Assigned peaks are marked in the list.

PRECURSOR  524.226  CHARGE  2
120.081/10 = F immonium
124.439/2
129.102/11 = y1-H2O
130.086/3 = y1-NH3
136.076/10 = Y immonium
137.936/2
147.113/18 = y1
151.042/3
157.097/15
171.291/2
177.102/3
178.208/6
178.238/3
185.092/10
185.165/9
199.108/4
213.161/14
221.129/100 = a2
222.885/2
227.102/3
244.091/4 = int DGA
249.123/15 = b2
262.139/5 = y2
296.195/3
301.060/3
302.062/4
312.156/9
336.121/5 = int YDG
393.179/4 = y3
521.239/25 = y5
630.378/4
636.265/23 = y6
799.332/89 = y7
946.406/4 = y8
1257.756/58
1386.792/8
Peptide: TFYDGAMDK
Probability: 0.99
Modifications: none
Calculated mass: 1046.4379 Da
Bond coverage: 7 of 8
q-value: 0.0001
Residues whose order the peaks leave open: G5-A6

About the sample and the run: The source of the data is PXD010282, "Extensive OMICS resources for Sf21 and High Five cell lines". The study covers Spodoptera frugiperda and Trichoplusia ni. Proteins were cut into peptides with trypsin. Fragment peaks have been charge-reduced to 1+ wherever their charge could be determined.